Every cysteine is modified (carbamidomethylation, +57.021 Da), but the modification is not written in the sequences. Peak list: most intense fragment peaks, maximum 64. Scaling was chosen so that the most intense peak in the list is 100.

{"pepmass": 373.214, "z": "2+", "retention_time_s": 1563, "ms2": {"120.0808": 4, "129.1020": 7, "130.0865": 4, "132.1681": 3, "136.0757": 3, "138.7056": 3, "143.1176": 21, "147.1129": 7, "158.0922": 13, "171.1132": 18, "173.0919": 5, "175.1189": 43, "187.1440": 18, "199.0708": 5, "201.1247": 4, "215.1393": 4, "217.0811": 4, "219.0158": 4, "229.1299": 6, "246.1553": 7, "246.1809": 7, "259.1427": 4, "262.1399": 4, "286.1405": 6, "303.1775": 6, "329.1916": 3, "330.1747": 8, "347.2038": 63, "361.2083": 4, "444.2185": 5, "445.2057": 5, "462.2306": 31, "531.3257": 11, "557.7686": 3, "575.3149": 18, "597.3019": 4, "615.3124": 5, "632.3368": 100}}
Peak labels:
175.1189: y1
246.1553: y2
347.2038: y3
462.2306: y4
575.3149: y5
632.3368: y6
171.1132: b2
158.0922: y1-NH3
229.1299: y2-NH3
329.1916: y3-H2O
330.1747: y3-NH3
444.2185: y4-H2O
445.2057: y4-NH3
615.3124: y6-NH3
143.1176: a2
173.0919: internal TA
199.0708: internal DT-H2O
217.0811: internal DT
286.1405: internal GLD
Peptide call: IGLDTAR
Conf.: very strong, 99%
Formula: C31H56N10O11
Theoretical neutral mass: 744.4130 Da
Explained intensity: 78%
Cleavages seen: 6 of 6
From protein: Carbamoyl phosphate synthase large chain (carB, B4F2U1)
Location: 139-145
Protein's organism: Proteus mirabilis
Neutral mass: 744.413 Da
Residues the ladder does not order: none

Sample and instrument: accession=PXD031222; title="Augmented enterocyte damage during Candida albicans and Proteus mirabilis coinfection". The study covers Candida albicans and Proteus mirabilis HI4320. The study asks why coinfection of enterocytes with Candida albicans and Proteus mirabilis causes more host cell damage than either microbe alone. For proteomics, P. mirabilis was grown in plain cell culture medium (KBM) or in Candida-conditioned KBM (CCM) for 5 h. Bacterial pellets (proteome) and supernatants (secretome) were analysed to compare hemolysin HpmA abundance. Sample details: strain: HI4320; medium: KBM cell culture medium; treatment: none (unconditioned medium); time: 5 h. The proteins were cleaved with trypsin. Instrument: Q Exactive HF.